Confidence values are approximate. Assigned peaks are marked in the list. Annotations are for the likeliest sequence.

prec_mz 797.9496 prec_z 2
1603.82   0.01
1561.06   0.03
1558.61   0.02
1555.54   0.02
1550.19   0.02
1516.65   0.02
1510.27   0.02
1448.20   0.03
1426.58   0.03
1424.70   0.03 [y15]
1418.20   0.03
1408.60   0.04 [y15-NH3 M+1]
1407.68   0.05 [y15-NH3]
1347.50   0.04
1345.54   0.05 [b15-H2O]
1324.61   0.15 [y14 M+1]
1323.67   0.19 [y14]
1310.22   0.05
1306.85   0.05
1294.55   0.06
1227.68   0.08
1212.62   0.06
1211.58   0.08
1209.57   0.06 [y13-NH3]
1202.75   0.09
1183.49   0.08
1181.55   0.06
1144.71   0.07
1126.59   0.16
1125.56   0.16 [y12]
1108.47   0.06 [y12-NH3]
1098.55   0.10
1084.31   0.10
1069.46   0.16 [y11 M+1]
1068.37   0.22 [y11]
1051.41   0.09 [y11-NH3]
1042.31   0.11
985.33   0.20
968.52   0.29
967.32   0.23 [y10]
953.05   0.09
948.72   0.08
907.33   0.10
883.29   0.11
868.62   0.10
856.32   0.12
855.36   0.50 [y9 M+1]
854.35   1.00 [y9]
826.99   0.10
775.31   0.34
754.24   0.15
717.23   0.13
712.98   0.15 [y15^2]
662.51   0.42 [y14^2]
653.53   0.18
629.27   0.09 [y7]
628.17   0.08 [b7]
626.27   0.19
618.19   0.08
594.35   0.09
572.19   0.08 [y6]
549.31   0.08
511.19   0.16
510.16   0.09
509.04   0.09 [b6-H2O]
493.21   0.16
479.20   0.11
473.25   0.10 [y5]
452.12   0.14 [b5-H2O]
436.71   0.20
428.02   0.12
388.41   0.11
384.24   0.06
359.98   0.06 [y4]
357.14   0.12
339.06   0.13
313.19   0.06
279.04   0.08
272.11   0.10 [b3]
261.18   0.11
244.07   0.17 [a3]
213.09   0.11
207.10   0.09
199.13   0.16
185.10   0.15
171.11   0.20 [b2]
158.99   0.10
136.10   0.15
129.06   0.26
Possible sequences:
* GLTPTGTLPQGVLAGGR 0.99
Mods: none | Chemical formula: C69H119N21O22 | Theoretical neutral mass: 1593.8839 Da | Precursor mass error: +0.5 ppm | Share of listed intensity explained: 42% | Bonds covered: 10 of 16 | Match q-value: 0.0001 | Protein: Serine/threonine-protein phosphatase (ppp3cb.L, A0A8J1MGY3) | Residues: 447-463 | Taxon: Xenopus laevis | Residues the ladder does not order: G1-L2, P4-T5, P9-Q10, A14-R17

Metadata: The sample was prepared from Xenopus laevis. Experimental condition: material: egg extract; extract: biotinylated H3.3 N-terminal tail peptide pull-down, streptavidin beads. Enzymatic digestion was performed using trypsin. The fragmentation method was HCD, and the measurements were made on Orbitrap Fusion. Fragment masses are of low resolution, good to about 0.5 m/z.